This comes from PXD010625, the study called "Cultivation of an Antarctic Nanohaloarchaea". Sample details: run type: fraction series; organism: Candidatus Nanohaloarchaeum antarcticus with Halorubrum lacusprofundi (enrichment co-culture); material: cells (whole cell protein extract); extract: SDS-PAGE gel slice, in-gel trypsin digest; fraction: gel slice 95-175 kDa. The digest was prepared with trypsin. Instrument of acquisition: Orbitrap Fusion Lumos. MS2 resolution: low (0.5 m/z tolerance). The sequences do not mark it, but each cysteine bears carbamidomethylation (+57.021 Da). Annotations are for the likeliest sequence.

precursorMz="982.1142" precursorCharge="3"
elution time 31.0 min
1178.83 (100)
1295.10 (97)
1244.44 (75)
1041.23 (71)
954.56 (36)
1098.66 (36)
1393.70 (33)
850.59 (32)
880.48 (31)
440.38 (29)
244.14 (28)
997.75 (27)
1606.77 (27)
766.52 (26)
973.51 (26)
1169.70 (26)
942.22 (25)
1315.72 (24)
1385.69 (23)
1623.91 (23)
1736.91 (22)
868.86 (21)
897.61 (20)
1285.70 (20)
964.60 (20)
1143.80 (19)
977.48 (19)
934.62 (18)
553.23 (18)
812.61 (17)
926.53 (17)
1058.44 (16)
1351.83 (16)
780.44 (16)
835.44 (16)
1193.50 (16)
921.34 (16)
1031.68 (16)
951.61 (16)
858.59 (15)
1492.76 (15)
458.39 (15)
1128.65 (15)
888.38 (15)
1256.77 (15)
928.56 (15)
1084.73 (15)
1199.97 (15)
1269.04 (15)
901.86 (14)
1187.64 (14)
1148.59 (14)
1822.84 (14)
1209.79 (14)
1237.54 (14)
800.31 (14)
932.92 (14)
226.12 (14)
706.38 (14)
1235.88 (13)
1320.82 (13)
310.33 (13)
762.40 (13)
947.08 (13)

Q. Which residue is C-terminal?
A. K, lysine.

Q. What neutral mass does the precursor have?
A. Multiplying (m/z − 1.00728) by 3 gives a neutral mass of 2943.321 Da.

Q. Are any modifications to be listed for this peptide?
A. No.

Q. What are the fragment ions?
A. 226.12 [b(2)-18]; 244.14 [b(2)]; 310.33 [y(2)]; 458.39 [b(4)]; 553.23 [y(4)]; 766.52 [y(7)]; 812.61 [y(14)^2]; 868.86 [y(15)^2]; 880.48 [y(8)]; 997.75 [y(18)^2]; 1041.23 [y(19)^2]; 1098.66 [y(20)^2]; 1169.70 [y(21)-18^2]; 1178.83 [y(21)^2]; 1187.64 [b(22)-18^2]; 1244.44 [y(22)^2]; 1285.70 [y(23)-18^2]; 1393.70 [y(12)]; 1606.77 [y(14)-17]; 1623.91 [y(14)]; 1736.91 [y(15)]

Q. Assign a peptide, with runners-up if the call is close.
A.
* ENITMCDSSGIITEERVENGGVNEYK - 99%

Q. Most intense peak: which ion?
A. Ion y(21)^2 is the peak at m/z 1178.83: the last 21 residues (CDSSGIITEERVENGGVNEYK), charge 2+.

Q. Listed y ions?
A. y2, y4, y7, y8, y12, y14, y15, y18, y19, y20, y21 and y22.